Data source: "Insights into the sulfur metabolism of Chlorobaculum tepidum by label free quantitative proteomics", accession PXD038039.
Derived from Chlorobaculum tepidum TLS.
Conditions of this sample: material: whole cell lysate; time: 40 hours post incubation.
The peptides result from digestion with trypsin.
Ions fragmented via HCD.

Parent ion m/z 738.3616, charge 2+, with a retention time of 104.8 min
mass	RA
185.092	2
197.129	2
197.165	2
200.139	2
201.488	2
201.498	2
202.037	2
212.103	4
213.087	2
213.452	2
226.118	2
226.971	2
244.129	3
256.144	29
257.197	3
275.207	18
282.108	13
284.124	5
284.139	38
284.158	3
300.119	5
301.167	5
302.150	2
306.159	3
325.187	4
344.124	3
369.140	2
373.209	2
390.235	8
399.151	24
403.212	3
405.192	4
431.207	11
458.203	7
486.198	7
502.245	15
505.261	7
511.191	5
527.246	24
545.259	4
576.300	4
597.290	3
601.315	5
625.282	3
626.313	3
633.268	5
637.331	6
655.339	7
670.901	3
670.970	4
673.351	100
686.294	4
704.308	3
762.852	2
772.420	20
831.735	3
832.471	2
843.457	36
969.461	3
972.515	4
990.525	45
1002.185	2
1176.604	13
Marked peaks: 275.207 [y2 +KK], 390.235 [y3 +D], 505.261 [y4 +D], 576.300 [y5 +A], 673.351 [y6 +P], 772.420 [y7 +V], 843.457 [y8 +A], 990.525 [y9 +F], 1176.604 [y10 +W], 637.331 [y11²⁺ +P], 300.119 [b3 +DSP], 486.198 [b4 +W], 633.268 [b5 +F], 704.308 [b6 +A], 257.197 [y2-H2O], 373.209 [y3-NH3], 655.339 [y6-H2O], 972.515 [y9-H2O], 282.108 [b3-H2O], 686.294 [b6-H2O], 458.203 [a4], 185.092 [int. SP], 197.129 [int. VP], 244.129 [int. DK], 256.144 [int. PW-CO], 284.124 [int. PAD], 284.139 [int. PW], 399.151 [int. PADD], 405.192 [int. WFA], 431.207 [int. PWF], 502.245 [int. PWFA], 527.246 [int. PADDK], 601.315 [int. PWFAV]
Possible identities:
1) DSPWFAVPADDKK | 0.99
Molecular formula: C68H98N16O21 | Error: -0.4 ppm | Explained intensity: 85% | Cleavages seen: 10 of 12 | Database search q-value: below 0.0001